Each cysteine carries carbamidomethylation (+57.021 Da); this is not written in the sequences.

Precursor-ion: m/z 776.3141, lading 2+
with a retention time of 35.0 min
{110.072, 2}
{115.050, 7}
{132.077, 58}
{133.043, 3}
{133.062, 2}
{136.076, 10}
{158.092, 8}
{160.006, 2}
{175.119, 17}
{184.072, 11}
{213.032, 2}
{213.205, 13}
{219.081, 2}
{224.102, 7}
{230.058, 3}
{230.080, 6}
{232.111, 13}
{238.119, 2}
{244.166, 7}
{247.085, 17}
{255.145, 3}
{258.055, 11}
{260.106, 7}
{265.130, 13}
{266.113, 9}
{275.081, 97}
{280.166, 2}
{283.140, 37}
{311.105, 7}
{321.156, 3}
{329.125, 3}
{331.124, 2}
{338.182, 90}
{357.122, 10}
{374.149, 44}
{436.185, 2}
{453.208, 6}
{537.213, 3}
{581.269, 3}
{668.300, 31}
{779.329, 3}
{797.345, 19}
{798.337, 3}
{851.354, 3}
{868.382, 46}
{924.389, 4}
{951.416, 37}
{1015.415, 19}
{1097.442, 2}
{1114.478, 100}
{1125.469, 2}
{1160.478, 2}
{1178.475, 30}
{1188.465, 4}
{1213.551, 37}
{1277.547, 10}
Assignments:
133.043: Imm-C(cam)
136.076: Imm-Y
158.092: y1-NH3
175.119: y1
219.081: internal M[+15.9949]A
232.111: internal CV-CO
247.085: a2
258.055: b2-NH3
260.106: internal CV
275.081: b2
311.105: internal YM[+15.9949]
321.156: y2-NH3
331.124: internal SQD
338.182: y2
357.122: b3-NH3
374.149: b3
436.185: y3-NH3
453.208: y3
537.213: b4
581.269: y4
668.300: y5
779.329: y6-H2O
797.345: y6
851.354: y7-NH3
868.382: y7
951.416: y8-CH4SO
1015.415: y8
1114.478: y9-CH4SO
1160.478: y9-H2O
1178.475: y9
1213.551: y10-CH4SO
1277.547: y10
Matches:
1) NCVYM[+15.9949]AESQDYR: 99%
Modified residues: oxidation on M5; Bonds covered: 10 of 11; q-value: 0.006; Source protein: C-type lectin domain-containing protein (DPMN_099167, A0A9D4R663); Taxon: Dreissena polymorpha; Precursor neutral mass: 1550.614 Da; Order not shown by the fragments: N1-C2

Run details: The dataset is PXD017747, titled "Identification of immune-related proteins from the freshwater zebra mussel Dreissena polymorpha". Species: Dreissena polymorpha. Cleaved with trypsin. MS instrument: Q Exactive HF.